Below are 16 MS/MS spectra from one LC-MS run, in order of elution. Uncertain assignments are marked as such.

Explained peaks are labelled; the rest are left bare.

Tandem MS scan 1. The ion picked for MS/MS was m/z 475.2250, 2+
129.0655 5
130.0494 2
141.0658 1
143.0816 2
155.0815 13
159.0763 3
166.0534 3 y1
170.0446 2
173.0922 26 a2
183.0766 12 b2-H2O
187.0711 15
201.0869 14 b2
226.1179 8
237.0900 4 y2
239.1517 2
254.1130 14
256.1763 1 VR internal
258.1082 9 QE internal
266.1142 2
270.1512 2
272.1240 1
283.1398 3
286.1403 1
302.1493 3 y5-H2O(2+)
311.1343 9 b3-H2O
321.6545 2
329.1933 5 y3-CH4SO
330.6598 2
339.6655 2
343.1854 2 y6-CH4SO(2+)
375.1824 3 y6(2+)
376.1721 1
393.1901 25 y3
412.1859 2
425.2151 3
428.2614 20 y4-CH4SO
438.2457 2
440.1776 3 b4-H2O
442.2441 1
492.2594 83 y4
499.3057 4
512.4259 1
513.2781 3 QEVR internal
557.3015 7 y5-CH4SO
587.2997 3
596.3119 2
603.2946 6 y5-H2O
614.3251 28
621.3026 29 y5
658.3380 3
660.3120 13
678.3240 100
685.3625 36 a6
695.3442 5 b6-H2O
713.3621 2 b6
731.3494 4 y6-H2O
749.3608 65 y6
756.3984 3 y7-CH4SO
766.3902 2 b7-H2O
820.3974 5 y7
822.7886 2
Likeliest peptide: EAQEVRAM(ox)
Match confidence: 65%
Also possible: EAQVERAM(ox) (confidence 10%)

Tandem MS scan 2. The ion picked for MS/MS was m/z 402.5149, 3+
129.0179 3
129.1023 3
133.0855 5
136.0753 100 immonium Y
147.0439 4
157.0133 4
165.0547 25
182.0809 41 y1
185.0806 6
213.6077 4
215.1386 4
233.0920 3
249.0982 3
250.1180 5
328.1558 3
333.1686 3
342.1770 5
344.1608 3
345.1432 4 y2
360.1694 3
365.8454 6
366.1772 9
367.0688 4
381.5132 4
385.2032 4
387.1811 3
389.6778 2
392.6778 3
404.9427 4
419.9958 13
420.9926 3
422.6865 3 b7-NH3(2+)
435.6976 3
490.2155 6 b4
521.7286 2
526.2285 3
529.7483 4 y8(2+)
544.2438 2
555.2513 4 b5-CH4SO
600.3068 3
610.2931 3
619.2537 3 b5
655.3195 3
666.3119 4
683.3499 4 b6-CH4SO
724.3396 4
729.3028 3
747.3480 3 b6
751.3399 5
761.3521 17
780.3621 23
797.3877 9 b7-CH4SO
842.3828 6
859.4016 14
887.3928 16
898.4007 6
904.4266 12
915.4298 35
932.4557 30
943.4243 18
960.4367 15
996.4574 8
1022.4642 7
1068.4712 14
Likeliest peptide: M(ox)ARDEKNYY
Match confidence: 95%
Also possible: none
Monoisotopic mass: 1204.5183 Da
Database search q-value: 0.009
Source protein: Nucleolar protein 16 (NOP16, Q9Y3C1)
Location: 133-141
Species: Homo sapiens

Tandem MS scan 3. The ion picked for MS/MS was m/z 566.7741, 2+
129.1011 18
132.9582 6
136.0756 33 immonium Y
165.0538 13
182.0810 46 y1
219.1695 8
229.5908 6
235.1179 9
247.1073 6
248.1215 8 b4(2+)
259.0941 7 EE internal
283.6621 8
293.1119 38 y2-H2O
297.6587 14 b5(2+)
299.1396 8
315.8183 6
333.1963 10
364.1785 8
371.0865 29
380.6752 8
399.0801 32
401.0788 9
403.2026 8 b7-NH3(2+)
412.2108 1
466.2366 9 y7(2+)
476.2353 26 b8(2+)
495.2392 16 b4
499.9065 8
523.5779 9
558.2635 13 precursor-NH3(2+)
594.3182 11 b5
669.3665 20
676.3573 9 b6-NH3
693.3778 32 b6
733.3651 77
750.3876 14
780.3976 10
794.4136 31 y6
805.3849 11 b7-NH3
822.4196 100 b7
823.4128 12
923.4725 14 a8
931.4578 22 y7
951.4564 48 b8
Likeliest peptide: NSHRVVEEY
Match confidence: 95%
Also possible: none
Monoisotopic mass: 1131.5309 Da
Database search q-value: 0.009
Source protein: Glutamyl-tRNA(Gln) amidotransferase subunit C, mitochondrial (GATC, O43716)
Location: 106-114
Species: Homo sapiens

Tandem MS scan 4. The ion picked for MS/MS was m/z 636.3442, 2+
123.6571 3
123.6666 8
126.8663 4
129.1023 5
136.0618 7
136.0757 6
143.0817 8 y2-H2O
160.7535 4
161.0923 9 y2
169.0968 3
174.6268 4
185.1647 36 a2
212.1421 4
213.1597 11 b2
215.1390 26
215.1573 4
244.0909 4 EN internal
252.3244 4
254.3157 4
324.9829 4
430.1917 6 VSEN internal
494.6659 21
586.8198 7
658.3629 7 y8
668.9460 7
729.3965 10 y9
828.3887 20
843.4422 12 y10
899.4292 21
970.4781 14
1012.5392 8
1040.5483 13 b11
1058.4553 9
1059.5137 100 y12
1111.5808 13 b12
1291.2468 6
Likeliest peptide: LVSENAGRAAAAAA
Match confidence: 90%
Also possible: none
Monoisotopic mass: 1270.6630 Da
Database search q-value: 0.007
Source protein: Solute carrier family 12 member 2 (SLC12A2, P55011)
Location: 85-98
Species: Homo sapiens

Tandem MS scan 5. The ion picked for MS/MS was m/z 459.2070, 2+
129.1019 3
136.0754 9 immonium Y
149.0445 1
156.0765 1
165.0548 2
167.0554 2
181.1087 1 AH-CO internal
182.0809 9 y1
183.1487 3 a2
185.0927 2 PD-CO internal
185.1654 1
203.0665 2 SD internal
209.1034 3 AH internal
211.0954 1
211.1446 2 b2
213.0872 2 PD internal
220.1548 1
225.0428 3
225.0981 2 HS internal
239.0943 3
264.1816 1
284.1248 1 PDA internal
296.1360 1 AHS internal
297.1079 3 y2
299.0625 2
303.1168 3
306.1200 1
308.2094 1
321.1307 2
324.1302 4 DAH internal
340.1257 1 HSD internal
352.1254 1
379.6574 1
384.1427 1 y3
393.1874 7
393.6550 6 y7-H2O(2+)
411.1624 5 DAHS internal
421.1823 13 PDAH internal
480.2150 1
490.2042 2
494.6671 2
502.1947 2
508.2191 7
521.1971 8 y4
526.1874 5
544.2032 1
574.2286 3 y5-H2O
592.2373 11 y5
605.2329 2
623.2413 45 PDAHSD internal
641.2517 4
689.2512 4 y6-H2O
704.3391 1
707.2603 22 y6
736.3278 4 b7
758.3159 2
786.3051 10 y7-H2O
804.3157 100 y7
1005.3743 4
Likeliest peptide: LPDAHSDY
Match confidence: 99%
Also possible: none
Monoisotopic mass: 916.3927 Da
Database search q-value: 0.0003
Source protein: RNA-binding protein 14 (RBM14, Q96PK6)
Location: 638-645
Species: Homo sapiens

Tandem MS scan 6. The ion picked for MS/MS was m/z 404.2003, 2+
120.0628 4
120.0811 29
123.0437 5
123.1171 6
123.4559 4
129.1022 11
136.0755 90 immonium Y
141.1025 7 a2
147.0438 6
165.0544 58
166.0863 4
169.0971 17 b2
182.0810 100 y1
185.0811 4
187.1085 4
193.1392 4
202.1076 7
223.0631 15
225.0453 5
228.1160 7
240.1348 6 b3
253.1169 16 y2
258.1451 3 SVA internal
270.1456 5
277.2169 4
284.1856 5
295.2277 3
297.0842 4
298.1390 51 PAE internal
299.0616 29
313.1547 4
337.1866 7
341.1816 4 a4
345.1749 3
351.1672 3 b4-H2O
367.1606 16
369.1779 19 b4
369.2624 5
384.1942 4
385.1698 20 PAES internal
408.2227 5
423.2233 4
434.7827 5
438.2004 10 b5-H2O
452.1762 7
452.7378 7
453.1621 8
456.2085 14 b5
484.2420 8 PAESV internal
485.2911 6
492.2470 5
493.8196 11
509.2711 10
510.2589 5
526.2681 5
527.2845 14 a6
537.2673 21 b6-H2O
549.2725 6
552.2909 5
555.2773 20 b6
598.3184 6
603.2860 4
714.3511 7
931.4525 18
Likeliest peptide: APAESVAY
Match confidence: 95%
Also possible: none
Monoisotopic mass: 806.3810 Da
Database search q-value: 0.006
Source protein: Activity-dependent neuroprotector homeobox protein (ADNP, Q9H2P0)
Location: 574-581
Species: Homo sapiens

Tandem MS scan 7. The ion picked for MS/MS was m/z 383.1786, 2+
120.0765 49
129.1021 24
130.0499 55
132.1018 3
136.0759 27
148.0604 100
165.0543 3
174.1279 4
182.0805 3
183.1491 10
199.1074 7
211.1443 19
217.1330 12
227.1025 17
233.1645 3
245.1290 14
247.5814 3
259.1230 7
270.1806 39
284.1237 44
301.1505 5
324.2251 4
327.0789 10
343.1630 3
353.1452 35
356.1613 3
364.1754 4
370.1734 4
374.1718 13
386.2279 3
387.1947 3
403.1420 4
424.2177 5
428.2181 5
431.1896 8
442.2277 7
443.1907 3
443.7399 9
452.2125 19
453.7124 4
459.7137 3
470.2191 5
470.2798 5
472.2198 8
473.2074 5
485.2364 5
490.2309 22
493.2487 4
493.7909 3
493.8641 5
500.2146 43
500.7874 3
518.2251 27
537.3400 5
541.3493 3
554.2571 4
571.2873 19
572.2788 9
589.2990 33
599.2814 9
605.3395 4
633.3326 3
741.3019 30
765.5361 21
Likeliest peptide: unknown

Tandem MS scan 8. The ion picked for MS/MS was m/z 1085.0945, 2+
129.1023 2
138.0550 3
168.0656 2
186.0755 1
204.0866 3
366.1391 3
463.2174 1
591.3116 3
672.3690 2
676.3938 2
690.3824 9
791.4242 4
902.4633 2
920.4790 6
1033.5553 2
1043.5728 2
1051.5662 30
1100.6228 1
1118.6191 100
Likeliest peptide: not identified

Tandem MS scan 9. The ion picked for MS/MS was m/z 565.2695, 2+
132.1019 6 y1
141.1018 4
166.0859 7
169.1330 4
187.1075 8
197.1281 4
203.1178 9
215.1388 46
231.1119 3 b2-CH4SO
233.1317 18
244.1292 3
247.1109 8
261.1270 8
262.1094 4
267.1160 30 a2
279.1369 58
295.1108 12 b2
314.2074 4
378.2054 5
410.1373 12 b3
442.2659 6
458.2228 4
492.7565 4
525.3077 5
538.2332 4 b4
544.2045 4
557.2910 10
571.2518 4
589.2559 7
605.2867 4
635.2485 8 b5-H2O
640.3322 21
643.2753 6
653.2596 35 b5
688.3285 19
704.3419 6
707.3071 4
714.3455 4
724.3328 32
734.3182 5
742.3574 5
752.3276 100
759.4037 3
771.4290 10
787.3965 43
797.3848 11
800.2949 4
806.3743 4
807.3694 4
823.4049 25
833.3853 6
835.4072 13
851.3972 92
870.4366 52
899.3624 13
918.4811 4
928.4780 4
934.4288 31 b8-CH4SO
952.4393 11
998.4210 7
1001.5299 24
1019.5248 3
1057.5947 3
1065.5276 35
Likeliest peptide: M(ox)FDKDMTIL
Match confidence: 60%
Also possible: PGAPGEDQVM(ox)L (confidence 15%)

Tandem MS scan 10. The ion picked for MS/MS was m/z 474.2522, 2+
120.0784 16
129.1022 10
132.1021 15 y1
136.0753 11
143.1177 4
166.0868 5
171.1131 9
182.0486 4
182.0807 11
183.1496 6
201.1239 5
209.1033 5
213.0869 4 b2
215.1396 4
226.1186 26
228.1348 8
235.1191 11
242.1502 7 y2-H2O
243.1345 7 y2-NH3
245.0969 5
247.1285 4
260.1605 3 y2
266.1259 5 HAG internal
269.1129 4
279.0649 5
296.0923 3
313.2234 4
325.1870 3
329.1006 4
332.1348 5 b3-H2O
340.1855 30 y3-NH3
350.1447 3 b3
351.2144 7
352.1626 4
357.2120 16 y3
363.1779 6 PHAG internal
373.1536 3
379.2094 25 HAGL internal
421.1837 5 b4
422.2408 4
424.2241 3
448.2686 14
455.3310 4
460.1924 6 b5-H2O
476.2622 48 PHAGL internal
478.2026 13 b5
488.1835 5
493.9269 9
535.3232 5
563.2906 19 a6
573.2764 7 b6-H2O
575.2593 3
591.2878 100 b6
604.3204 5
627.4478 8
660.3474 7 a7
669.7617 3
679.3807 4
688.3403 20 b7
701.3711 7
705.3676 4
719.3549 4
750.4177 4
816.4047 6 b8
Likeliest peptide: DPHAGLPQL
Match confidence: 98%
Also possible: none
Monoisotopic mass: 946.4872 Da
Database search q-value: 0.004
Source protein: Zinc finger HIT domain-containing protein 1 (ZNHIT1, O43257)
Location: 43-51
Species: Homo sapiens

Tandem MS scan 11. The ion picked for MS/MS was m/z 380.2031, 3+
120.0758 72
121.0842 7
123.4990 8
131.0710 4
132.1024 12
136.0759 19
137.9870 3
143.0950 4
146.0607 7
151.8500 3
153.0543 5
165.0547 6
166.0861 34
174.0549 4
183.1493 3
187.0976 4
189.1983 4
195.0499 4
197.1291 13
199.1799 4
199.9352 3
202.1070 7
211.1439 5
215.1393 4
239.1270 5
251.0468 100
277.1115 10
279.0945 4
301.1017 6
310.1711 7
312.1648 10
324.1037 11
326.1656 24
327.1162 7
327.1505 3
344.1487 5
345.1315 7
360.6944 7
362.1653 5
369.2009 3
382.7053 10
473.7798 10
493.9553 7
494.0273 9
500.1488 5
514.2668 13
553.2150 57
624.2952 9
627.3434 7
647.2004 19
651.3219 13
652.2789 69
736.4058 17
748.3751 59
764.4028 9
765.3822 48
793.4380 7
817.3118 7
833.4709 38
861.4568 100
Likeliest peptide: no reliable match

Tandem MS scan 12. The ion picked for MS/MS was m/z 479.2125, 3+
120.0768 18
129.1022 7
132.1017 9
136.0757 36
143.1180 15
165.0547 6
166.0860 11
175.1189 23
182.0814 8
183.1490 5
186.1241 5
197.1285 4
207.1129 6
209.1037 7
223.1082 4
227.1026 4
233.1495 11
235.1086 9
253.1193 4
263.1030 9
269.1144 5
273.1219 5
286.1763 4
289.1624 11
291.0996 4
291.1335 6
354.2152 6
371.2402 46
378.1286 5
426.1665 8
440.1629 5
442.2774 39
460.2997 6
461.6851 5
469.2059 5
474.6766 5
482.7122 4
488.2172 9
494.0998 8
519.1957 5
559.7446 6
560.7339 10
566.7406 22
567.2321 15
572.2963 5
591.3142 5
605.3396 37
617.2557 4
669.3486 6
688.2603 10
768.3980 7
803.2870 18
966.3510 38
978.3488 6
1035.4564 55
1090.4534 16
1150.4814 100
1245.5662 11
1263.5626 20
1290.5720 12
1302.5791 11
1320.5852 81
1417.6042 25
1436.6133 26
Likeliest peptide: unknown

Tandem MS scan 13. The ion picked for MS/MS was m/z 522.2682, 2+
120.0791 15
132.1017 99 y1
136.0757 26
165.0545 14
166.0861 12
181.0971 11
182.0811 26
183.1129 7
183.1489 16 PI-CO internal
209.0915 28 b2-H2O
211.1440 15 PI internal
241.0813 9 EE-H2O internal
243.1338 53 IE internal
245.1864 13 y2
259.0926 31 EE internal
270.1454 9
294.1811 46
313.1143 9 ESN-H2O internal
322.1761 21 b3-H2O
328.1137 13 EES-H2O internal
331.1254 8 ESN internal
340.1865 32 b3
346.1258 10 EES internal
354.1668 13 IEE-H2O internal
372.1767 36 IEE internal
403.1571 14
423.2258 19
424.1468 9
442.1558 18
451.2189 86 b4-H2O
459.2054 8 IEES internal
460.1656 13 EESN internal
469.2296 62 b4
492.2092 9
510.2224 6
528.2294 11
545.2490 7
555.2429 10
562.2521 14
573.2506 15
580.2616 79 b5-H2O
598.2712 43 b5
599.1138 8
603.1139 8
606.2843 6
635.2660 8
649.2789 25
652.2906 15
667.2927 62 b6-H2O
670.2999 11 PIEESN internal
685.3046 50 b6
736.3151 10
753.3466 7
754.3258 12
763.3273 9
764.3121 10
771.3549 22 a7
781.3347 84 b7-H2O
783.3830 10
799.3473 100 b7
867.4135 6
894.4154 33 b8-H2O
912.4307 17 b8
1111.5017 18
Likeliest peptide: EPIEESNIL
Match confidence: 98%
Also possible: none
Monoisotopic mass: 1042.5183 Da
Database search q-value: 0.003
Source protein: Inositol 1,4,5-trisphosphate-gated calcium channel ITPR2 (ITPR2, Q14571)
Location: 1151-1159
Species: Homo sapiens

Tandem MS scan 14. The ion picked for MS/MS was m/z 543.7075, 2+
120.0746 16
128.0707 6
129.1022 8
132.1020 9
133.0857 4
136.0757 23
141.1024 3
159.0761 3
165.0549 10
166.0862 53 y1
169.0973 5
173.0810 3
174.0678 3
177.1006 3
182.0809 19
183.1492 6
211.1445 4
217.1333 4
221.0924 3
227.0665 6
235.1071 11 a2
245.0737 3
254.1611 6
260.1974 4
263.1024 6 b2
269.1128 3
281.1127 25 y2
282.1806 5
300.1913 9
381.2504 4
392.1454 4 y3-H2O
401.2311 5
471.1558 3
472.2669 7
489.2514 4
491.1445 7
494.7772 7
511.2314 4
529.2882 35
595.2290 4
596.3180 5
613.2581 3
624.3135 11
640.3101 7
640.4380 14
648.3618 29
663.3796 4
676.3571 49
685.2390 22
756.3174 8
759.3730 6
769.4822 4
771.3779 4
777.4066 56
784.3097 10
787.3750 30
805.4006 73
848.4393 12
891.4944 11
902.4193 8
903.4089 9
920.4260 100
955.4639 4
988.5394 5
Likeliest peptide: DFGNNEEDF
Match confidence: 30%
Also possible: none
Apparently also in the isolation window: RPFAGFEDF (2+, m/z 543.26): b2 254.1611, b3 401.2311, b4 472.2669, b5 529.2882, b6 676.3571, b7 805.4006, b8 920.4260

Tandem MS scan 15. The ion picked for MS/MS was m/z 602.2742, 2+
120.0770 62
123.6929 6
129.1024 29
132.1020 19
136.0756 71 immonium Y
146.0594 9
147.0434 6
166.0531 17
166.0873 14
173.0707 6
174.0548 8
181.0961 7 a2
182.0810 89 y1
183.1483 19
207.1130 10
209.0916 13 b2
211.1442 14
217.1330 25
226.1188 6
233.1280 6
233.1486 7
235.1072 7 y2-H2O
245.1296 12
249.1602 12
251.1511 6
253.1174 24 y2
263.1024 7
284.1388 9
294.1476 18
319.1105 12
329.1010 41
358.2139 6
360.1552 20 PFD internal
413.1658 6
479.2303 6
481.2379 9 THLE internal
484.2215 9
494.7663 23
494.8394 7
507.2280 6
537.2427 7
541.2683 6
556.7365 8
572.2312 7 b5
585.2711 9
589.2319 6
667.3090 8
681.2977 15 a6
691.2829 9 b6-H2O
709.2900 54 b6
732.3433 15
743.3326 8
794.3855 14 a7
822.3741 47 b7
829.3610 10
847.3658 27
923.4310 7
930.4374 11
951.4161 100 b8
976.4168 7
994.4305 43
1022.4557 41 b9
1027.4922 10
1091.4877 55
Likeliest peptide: (pyro)-QPFDTHLEAY
Match confidence: 99%
Also possible: none
Monoisotopic mass: 1202.5244 Da
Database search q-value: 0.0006
Source protein: Mediator of DNA damage checkpoint protein 1 (MDC1, Q14676)
Location: 766-775
Species: Homo sapiens

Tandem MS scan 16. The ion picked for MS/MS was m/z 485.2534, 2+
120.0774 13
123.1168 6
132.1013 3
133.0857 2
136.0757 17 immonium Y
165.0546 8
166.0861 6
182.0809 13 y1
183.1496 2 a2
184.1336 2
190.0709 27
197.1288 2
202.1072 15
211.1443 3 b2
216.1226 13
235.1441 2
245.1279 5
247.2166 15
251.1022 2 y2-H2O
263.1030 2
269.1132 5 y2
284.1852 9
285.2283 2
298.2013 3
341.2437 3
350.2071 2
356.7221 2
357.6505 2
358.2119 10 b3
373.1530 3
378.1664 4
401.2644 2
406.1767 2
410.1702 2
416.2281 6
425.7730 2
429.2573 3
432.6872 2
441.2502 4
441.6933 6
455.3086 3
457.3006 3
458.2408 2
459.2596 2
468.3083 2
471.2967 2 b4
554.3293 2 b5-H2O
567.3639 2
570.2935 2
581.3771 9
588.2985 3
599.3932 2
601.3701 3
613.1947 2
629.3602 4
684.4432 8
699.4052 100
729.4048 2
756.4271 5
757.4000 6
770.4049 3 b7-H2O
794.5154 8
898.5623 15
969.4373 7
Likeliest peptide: IPFLTESY
Match confidence: 90%
Also possible: none
Monoisotopic mass: 968.4855 Da
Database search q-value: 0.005
Source protein: Ubiquitin-like modifier-activating enzyme 1 (UBA1, P22314)
Location: 611-618
Species: Homo sapiens

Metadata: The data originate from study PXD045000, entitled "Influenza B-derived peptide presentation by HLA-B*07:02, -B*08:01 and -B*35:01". The sample is from Homo sapiens. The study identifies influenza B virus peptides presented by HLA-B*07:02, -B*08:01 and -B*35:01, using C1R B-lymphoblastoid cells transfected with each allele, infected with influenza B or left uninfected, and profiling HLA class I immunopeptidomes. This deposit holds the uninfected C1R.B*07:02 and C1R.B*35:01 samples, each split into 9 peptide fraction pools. Keep in mind that nobody digested this sample with a protease before measuring it. Instrument for these spectra: Q Exactive.